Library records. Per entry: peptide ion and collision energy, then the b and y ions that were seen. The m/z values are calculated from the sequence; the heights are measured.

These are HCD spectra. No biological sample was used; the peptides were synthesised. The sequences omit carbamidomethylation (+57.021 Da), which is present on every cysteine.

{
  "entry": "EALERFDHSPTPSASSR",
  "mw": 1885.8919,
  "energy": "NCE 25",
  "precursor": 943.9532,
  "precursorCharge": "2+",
  "mz_values": [175.119, 599.315, 604.305, 722.850, 802.405, 861.410, 879.432, 889.437, 998.469, 1026.496, 1085.501, 1141.523],
  "intensity_values": [4, 3, 3, 13, 5, 100, 24, 4, 3, 98, 3, 2],
  "ion": ["y1", "b5", "y6", "y13++", "y8", "b7", "y16++", "y9", "b8", "y10", "b9", "y11"]
}

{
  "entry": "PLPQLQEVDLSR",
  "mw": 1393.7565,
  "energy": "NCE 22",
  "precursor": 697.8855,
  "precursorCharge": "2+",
  "mz_values": [175.119, 211.144, 262.151, 308.197, 375.235, 436.255, 490.262, 544.291, 549.340, 589.330, 592.817, 649.359, 677.398, 718.373, 806.441, 846.432, 905.509, 959.516, 1020.536, 1087.574, 1133.620, 1184.627, 1297.711],
  "intensity_values": [1, 5, 1, 1, 1, 1, 1, 1, 1, 1, 100, 4, 1, 1, 1, 3, 1, 3, 1, 1, 1, 11, 1],
  "ion": ["y1", "b2", "y2", "b3", "y3", "b4", "y4", "y9++", "b5", "y5", "y10++", "y11++", "b6", "y6", "b7", "y7", "b8", "y8", "b9", "y9", "b10", "y10", "y11"]
}

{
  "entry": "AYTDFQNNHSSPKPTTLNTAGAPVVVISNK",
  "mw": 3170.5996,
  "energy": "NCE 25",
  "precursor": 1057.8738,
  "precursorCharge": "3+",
  "mz_values": [147.113, 235.108, 261.156, 336.155, 348.188, 451.182, 461.272, 560.340, 598.251, 659.409, 726.309, 745.837, 794.363, 840.352, 841.478, 844.887, 855.530, 895.411, 926.567, 951.953, 954.052, 983.588, 997.568, 1008.974, 1041.084, 1054.625, 1059.498, 1091.454, 1095.016, 1109.613, 1123.527, 1155.673, 1159.046, 1166.635, 1178.486, 1223.656, 1257.106, 1265.518, 1269.716, 1287.685, 1306.641, 1356.175, 1382.800, 1469.257, 1483.848, 1490.666],
  "intensity_values": [11, 25, 28, 10, 85, 16, 61, 33, 13, 18, 15, 12, 6, 11, 50, 9, 100, 13, 17, 33, 31, 99, 21, 22, 22, 74, 67, 22, 34, 11, 11, 36, 43, 6, 18, 15, 15, 40, 56, 5, 19, 18, 11, 5, 7, 21],
  "ion": ["y1", "b2", "y2", "b3", "y3", "b4", "y4", "y5", "b5", "y6", "b6", "b13++", "b14++", "b7", "y17++", "b15++", "y8", "b16++", "y9", "b17++", "y19++", "y10", "y20++", "b18++", "y21++", "y11", "b19++", "b9", "b20++", "y22++", "b21++", "y12", "b22++", "y23++", "b10", "y24++", "b24++", "b11", "y13", "y25++", "b25++", "b26++", "y14", "y28++", "y15", "b13"]
}

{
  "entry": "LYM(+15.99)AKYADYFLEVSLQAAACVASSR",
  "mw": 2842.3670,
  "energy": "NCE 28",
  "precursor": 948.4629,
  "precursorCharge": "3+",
  "mz_values": [175.119, 277.155, 349.183, 420.220, 519.289, 568.260, 623.322, 641.794, 679.319, 698.336, 750.356, 762.858, 821.393, 855.908, 857.423, 892.431, 972.450, 1020.489, 1133.573, 1135.513, 1220.605, 1282.581, 1395.665, 1524.708],
  "intensity_values": [16, 7, 46, 41, 19, 11, 10, 22, 49, 16, 77, 31, 100, 15, 17, 94, 15, 81, 20, 18, 37, 23, 8, 12],
  "ion": ["y1", "b2", "y3", "y4", "y5", "b9++", "b5", "b10++", "y6", "b11++", "y7", "b12++", "y8", "b14++", "b7", "y9", "b8", "y10", "y11", "b9", "y12", "b10", "b11", "b12"]
}

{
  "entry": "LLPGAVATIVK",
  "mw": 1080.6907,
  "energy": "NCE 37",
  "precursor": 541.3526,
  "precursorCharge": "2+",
  "mz_values": [147.113, 227.175, 246.181, 359.265, 428.269, 460.313, 531.350, 630.419, 701.456, 758.477, 855.530],
  "intensity_values": [36, 19, 21, 8, 100, 13, 22, 15, 25, 77, 41],
  "ion": ["y1", "b2", "y2", "y3", "y9++", "y4", "y5", "y6", "y7", "y8", "y9"]
}

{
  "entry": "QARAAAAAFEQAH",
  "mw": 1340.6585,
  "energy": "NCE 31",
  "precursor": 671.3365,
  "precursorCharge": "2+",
  "mz_values": [156.077, 200.103, 227.114, 320.680, 355.172, 356.198, 356.204, 427.241, 429.733, 484.215, 494.254, 498.278, 558.283, 569.315, 571.789, 593.802, 631.283, 640.353, 702.321, 711.390, 773.358, 844.395, 858.458, 915.432, 986.469, 987.501, 1115.559, 1142.570, 1186.596],
  "intensity_values": [100, 2, 36, 2, 8, 9, 9, 1, 6, 6, 10, 3, 7, 3, 1, 5, 4, 8, 3, 23, 2, 2, 16, 1, 2, 27, 22, 2, 49],
  "ion": ["y1", "b2", "y2", "b7++", "y3", "b8++", "b3", "b4", "b9++", "y4", "b10++", "b5", "b11++", "b6", "y11++", "b12++", "y5", "b7", "y6", "b8", "y7", "y8", "b9", "y9", "y10", "b10", "b11", "y11", "b12"]
}

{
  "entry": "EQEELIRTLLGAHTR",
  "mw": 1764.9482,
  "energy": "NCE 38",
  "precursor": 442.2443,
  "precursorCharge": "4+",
  "mz_values": [175.119, 207.116, 242.635, 271.146, 276.167, 327.688, 342.205, 379.900, 413.226, 417.595, 484.263, 512.804, 541.284, 569.346, 625.888, 654.368, 690.410, 767.452, 868.500],
  "intensity_values": [28, 28, 9, 13, 22, 5, 4, 5, 28, 3, 12, 17, 100, 23, 23, 35, 10, 5, 5],
  "ion": ["y1", "y3++", "y4++", "y5++", "y2", "y6++", "y9+++", "y10+++", "y3", "y11+++", "y4", "y9++", "y5", "y10++", "y11++", "y6", "y12++", "y7", "y8"]
}

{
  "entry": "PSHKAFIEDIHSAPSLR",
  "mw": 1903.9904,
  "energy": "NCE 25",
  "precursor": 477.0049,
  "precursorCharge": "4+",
  "mz_values": [175.119, 185.092, 225.627, 236.648, 261.145, 261.150, 272.166, 322.151, 334.679, 384.212, 391.221, 413.223, 425.888, 440.754, 450.246, 454.898, 455.743, 462.245, 472.288, 478.577, 498.267, 513.256, 521.283, 528.623, 543.325, 562.788, 569.798, 574.309, 603.320, 619.330, 630.357, 692.865, 728.383, 792.431],
  "intensity_values": [13, 20, 14, 18, 14, 14, 4, 4, 10, 30, 22, 7, 37, 100, 14, 30, 5, 8, 75, 29, 23, 100, 7, 11, 23, 45, 27, 53, 84, 33, 74, 22, 16, 8],
  "ion": ["y1", "b2", "b4++", "y4++", "b5++", "b7+++", "y5++", "b3", "b6++", "y7++", "b7++", "y11+++", "b11+++", "y8++", "b4", "b12+++", "b8++", "y12+++", "y4", "b13+++", "y9++", "b9++", "b5", "y14+++", "y5", "y10++", "b10++", "y15+++", "y16+++", "y11++", "y6", "y12++", "y13++", "y14++"]
}

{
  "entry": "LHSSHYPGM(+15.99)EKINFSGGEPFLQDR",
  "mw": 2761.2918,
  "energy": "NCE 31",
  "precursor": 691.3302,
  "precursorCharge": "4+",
  "mz_values": [175.119, 251.150, 266.148, 281.640, 290.146, 338.182, 363.172, 388.208, 418.204, 425.214, 531.289, 553.265, 553.267, 562.273, 578.248, 582.275, 620.290, 663.304, 678.357, 679.995, 698.838, 725.337, 734.349, 755.859, 775.410, 822.389, 829.393, 863.401, 872.909, 879.411, 904.452, 929.931, 961.474, 970.962, 994.452, 1018.495, 1019.489, 1105.527, 1155.489, 1252.596],
  "intensity_values": [23, 33, 2, 3, 9, 6, 4, 81, 22, 2, 48, 2, 2, 18, 2, 4, 3, 5, 48, 2, 2, 29, 3, 5, 100, 2, 4, 2, 2, 2, 4, 3, 5, 2, 10, 12, 14, 7, 3, 2],
  "ion": ["y1", "b2", "y4++", "b5++", "y2", "b3", "b6++", "y6++", "y3", "b4", "y4", "b14+++", "y10++", "b5", "b10++", "b15+++", "b17+++", "b18+++", "y5", "y18+++", "b12++", "b6", "y19+++", "b13++", "y6", "b7", "b14++", "b23+++", "b15++", "b8", "y7", "b17++", "y8", "y17++", "b18++", "y9", "y18++", "y10", "b10", "y11"]
}